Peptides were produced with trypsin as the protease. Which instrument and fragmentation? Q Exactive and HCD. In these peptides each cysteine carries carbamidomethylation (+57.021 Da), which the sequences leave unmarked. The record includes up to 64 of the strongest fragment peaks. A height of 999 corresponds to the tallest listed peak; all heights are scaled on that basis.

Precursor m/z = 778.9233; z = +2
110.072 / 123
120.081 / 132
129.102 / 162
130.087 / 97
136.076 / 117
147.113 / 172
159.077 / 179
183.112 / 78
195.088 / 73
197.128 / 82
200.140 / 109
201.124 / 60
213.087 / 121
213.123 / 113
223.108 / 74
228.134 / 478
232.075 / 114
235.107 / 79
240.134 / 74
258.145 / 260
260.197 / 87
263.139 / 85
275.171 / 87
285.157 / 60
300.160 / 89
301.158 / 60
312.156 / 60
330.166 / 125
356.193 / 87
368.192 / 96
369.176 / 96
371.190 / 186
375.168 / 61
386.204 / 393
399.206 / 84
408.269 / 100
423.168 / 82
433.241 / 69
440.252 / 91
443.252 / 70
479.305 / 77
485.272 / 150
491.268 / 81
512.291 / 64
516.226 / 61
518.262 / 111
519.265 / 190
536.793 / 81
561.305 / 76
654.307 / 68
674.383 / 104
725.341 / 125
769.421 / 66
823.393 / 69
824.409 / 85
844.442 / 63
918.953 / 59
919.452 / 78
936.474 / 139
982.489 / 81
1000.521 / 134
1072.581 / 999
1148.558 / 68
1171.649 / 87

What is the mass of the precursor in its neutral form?
It is 1555.832 Da, since (m/z − 1.00728) × 2 gives that value.

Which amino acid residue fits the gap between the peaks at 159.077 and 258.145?
For a gap of 99.068, the match is valine (V), with residue mass 99.068.

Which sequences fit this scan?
{"SAVQVPMAVIQTANK": 0.99}

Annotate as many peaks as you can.
129.102 [y1-H2O], 130.087 [y1-NH3], 147.113 [y1], 159.077 [b2], 240.134 [b3-H2O], 258.145 [b3], 368.192 [b4-H2O], 369.176 [b4-NH3], 386.204 [b4], 399.206 [internal-VPMA], 433.241 [y4], 485.272 [b5], 512.291 [internal-PMAVI], 536.793 [y10++], 561.305 [y5], 674.383 [y6], 1072.581 [y10], 1171.649 [y11]

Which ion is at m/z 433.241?
Peak at m/z 433.241, assigned y4: the last 4 residues (TANK), charge 1+.

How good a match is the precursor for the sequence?
Error in ppm: -4.6 (calculated m/z 778.9269).

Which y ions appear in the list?
y1, y4, y5, y6, y10 and y11.